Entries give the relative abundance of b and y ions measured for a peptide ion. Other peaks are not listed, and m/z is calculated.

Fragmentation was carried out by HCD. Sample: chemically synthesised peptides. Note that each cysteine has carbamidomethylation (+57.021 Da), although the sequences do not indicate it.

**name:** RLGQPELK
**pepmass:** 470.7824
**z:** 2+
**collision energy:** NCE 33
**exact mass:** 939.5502
mass/charge, Abundance, ion
147.113, 40, y(1)
228.140, 4, b(4)++
260.197, 41, y(2)
270.192, 2, b(2)
276.666, 6, b(5)++
327.214, 2, b(3)
341.188, 5, b(6)++
389.239, 1, y(3)
397.730, 1, b(7)++
455.272, 68, b(4)
486.292, 11, y(4)
552.325, 3, b(5)
671.372, 2, y(6)
681.368, 100, b(6)
784.456, 2, y(7)
794.452, 24, b(7)
//

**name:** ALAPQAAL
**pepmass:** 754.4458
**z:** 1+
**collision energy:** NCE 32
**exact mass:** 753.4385
mass/charge, Abundance, ion
132.102, 2, y(1)
185.128, 13, b(2)
203.139, 3, y(2)
256.166, 10, b(3)
274.176, 2, y(3)
353.218, 2, b(4)
402.235, 8, y(4)
481.277, 16, b(5)
499.287, 100, y(5)
552.314, 18, b(6)
570.325, 10, y(6)
623.351, 5, b(7)
//

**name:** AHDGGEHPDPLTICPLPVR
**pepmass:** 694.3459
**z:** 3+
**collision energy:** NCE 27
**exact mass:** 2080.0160
mass/charge, Abundance, ion
175.119, 12, y(1)
209.103, 54, b(2)
324.130, 13, b(3)
352.641, 6, b(7)++
371.207, 10, y(6)++
458.681, 100, b(9)++
507.207, 8, b(10)++
563.749, 19, b(11)++
583.342, 42, y(10)++
614.273, 29, b(12)++
670.815, 9, b(13)++
689.382, 38, y(12)++
704.275, 36, b(7)
741.408, 45, y(6)
750.830, 33, b(14)++
854.492, 20, y(7)
879.454, 21, y(16)++
916.354, 22, b(9)
936.967, 81, y(17)++
955.539, 30, y(8)
1165.676, 52, y(10)
1377.756, 7, y(12)
//

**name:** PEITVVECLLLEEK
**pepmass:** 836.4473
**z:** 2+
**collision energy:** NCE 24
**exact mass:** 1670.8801
mass/charge, Abundance, ion
147.113, 6, y(1)
227.103, 60, b(2)
276.155, 13, y(2)
340.187, 53, b(3)
405.198, 17, y(3)
441.234, 27, b(4)
518.282, 22, y(4)
540.303, 37, b(5)
631.366, 9, y(5)
639.371, 23, b(6)
723.400, 3, y(12)++
744.450, 6, y(6)
768.414, 9, b(7)
904.481, 23, y(7)
928.444, 4, b(8)
1033.523, 55, y(8)
1041.529, 8, b(9)
1132.592, 100, y(9)
1154.613, 12, b(10)
1231.660, 31, y(10)
1267.697, 8, b(11)
1332.708, 44, y(11)
1396.739, 5, b(12)
1445.792, 23, y(12)
1525.782, 2, b(13)
1574.835, 3, y(13)
//

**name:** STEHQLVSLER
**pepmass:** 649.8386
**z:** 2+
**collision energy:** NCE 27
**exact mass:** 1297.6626
mass/charge, Abundance, ion
175.119, 18, y(1)
189.087, 6, b(2)
304.162, 6, y(2)
417.246, 7, y(3)
455.188, 31, b(4)
491.277, 100, y(8)++
504.278, 46, y(4)
555.799, 29, y(9)++
583.247, 39, b(5)
603.346, 46, y(5)
606.323, 12, y(10)++
696.331, 25, b(6)
716.430, 71, y(6)
795.400, 21, b(7)
844.489, 79, y(7)
882.432, 4, b(8)
981.548, 23, y(8)
995.516, 1, b(9)
1110.590, 10, y(9)
1124.558, 8, b(10)
//

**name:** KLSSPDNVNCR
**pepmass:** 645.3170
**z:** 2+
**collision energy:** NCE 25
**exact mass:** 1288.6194
mass/charge, Abundance, ion
175.119, 5, y(1)
242.186, 25, b(2)
329.218, 12, b(3)
335.150, 5, y(2)
416.250, 15, b(4)
437.695, 8, y(7)++
449.193, 7, y(3)
481.211, 4, y(8)++
581.269, 11, y(10)++
628.330, 27, b(6)
662.304, 35, y(5)
742.373, 4, b(7)
777.331, 4, y(6)
841.441, 3, b(8)
874.384, 58, y(7)
961.416, 28, y(8)
1048.448, 100, y(9)
1161.532, 44, y(10)
//

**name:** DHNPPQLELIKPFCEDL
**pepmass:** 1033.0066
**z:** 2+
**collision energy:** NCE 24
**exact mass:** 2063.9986
mass/charge, Abundance, ion
253.093, 79, b(2)
367.136, 100, b(3)
780.323, 48, y(6)
802.384, 10, b(7)
845.424, 9, b(14)++
849.942, 91, y(14)++
906.964, 33, y(15)++
908.418, 32, y(7)
909.946, 10, b(15)++
931.427, 14, b(8)
967.459, 36, b(16)++
975.493, 17, y(16)++
1134.586, 10, y(9)
1157.595, 20, b(10)
1285.690, 22, b(11)
//

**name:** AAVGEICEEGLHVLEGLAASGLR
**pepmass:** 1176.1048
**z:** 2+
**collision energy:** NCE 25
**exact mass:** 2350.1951
mass/charge, Abundance, ion
175.119, 22, y(1)
345.224, 14, y(3)
428.214, 24, b(5)
432.257, 36, y(4)
503.294, 34, y(5)
541.298, 28, b(6)
574.331, 41, y(6)
687.415, 9, y(7)
701.329, 10, b(7)
744.436, 66, y(8)
825.944, 7, y(16)++
830.371, 17, b(8)
873.479, 46, y(9)
905.959, 23, y(17)++
959.414, 28, b(9)
962.501, 29, y(18)++
986.563, 90, y(10)
1016.435, 14, b(10)
1055.533, 48, y(20)++
1085.631, 49, y(11)
1105.068, 38, y(21)++
1129.519, 30, b(11)
1140.586, 11, y(22)++
1222.690, 100, y(12)
1266.578, 41, b(12)
1335.774, 10, y(13)
1365.647, 62, b(13)
1392.796, 52, y(14)
1607.773, 19, b(15)
1650.881, 13, y(16)
1777.879, 11, b(17)
1810.912, 15, y(17)
//

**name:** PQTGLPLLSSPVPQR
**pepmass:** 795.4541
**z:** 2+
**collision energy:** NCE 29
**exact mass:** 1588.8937
mass/charge, Abundance, ion
175.119, 9, y(1)
226.119, 38, b(2)
327.166, 15, b(3)
384.188, 14, b(4)
400.230, 14, y(3)
497.272, 35, b(5)
547.322, 3, y(10)++
596.352, 7, y(5)
683.383, 10, y(6)
707.409, 5, b(7)
770.416, 18, y(7)
820.493, 2, b(8)
883.500, 10, y(8)
1093.636, 100, y(10)
1190.678, 4, b(12)
1206.720, 4, y(11)
1263.742, 10, y(12)
1364.790, 19, y(13)
//

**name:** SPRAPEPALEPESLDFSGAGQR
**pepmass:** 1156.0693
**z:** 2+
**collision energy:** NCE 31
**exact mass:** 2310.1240
mass/charge, Abundance, ion
175.119, 17, y(1)
341.193, 17, b(3)
412.230, 17, b(4)
488.258, 3, y(5)
638.326, 55, b(6)
722.358, 100, y(7)
837.385, 11, y(8)
837.410, 11, y(16)++
919.500, 4, b(9)
950.458, 3, y(18)++
950.469, 3, y(9)
1037.501, 13, y(10)
1048.542, 34, b(10)
1064.027, 34, y(20)++
1112.553, 4, y(21)++
1263.596, 39, y(12)
1274.638, 12, b(12)
1392.639, 5, y(13)
1505.723, 4, y(14)
1589.781, 37, b(15)
1673.813, 23, y(16)
1899.908, 5, y(18)
//

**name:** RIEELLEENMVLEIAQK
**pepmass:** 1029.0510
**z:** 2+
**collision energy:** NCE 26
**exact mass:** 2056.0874
mass/charge, Abundance, ion
147.113, 20, y(1)
275.171, 43, y(2)
346.208, 97, y(3)
399.235, 11, b(3)
459.293, 51, y(4)
563.791, 12, b(9)++
588.335, 30, y(5)
629.311, 31, b(10)++
641.362, 8, b(5)
678.845, 72, b(11)++
701.419, 35, y(6)
735.387, 56, b(12)++
754.446, 19, b(6)
799.908, 100, b(13)++
856.450, 39, b(14)++
883.488, 33, b(7)
891.969, 13, b(15)++
894.458, 88, y(15)++
1012.531, 22, b(8)
1045.571, 11, y(9)
1126.574, 11, b(9)
1174.614, 9, y(10)
1257.614, 20, b(10)
1356.683, 34, b(11)
1469.767, 36, b(12)
1598.809, 34, b(13)
1711.894, 12, b(14)
1782.931, 13, b(15)
//

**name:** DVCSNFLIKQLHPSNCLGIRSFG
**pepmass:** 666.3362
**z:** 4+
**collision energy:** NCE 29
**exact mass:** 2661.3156
mass/charge, Abundance, ion
215.103, 15, b(2)
375.133, 2, b(3)
466.241, 3, y(4)
579.325, 2, y(5)
603.303, 1, b(10)++
604.298, 14, y(11)++
636.346, 20, y(6)
647.356, 1, y(17)+++
672.828, 3, y(12)++
696.379, 2, y(18)+++
734.393, 4, y(19)+++
749.430, 3, y(7)
763.404, 22, y(20)+++
793.399, 2, y(14)++
816.747, 100, y(21)+++
820.417, 1, b(14)++
857.446, 7, y(15)++
877.438, 1, b(15)++
909.461, 1, y(8)
913.988, 5, y(16)++
957.453, 3, b(16)++
970.530, 4, y(17)++
1023.504, 1, y(9)
1044.065, 2, y(18)++
1101.086, 2, y(19)++
1110.536, 1, y(10)
1207.589, 4, y(11)
//

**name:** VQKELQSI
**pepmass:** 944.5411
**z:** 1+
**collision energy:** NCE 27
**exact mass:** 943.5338
mass/charge, Abundance, ion
228.134, 55, b(2)
485.272, 75, b(4)
598.356, 65, b(5)
717.414, 70, y(6)
726.414, 100, b(6)
813.446, 42, b(7)
//